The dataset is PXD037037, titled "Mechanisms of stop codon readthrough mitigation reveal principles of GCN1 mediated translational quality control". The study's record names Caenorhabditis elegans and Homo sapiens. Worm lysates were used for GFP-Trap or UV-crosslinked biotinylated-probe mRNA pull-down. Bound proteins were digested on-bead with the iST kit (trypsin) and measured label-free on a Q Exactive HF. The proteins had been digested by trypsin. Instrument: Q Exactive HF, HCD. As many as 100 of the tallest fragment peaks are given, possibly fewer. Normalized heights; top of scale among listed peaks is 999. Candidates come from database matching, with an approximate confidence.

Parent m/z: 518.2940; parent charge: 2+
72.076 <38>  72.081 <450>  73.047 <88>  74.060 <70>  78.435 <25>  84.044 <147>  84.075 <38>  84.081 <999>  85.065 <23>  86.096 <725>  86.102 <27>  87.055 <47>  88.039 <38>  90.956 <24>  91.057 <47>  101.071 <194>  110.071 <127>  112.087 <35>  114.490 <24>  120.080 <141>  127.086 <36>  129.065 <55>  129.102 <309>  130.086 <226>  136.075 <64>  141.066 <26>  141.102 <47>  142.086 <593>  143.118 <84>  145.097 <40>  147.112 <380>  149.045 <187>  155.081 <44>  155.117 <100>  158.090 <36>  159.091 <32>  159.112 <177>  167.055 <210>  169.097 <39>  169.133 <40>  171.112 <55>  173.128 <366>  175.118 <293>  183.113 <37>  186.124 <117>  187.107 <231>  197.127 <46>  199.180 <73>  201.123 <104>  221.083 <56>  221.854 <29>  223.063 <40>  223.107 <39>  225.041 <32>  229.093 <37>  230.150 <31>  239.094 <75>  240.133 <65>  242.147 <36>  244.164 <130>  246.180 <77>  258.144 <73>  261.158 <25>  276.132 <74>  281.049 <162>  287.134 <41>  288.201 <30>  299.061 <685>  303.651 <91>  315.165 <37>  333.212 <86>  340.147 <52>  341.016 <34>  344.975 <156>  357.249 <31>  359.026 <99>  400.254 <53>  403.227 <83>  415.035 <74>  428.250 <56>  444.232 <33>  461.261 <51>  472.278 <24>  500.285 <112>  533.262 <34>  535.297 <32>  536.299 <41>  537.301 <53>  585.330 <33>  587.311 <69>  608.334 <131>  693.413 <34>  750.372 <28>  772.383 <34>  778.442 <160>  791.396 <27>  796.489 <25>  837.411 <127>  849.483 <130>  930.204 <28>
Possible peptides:
1. K(cm)AGIFQSVK | 0.75
Neutral mass: 1034.573 Da
Assignments:
| m/z | ion |
|---|---|
| 72.081 | imm V |
| 84.044 | imm Q-NH3 |
| 84.081 | imm K-NH3 |
| 86.096 | imm L/I |
| 101.071 | imm Q |
| 120.080 | imm F |
| 129.102 | y1-H2O |
| 130.086 | y1-NH3 |
| 147.112 | y1 |
| 159.112 | a1 |
| 230.150 | a2 |
| 240.133 | b2-H2O |
| 242.147 | internal AGI |
| 246.180 | y2 |
| 258.144 | b2 |
| 315.165 | b3 |
| 333.212 | y3 |
| 400.254 | a4 |
| 428.250 | b4 |
| 608.334 | y5 |
| 778.442 | y7 |
| 849.483 | y8 |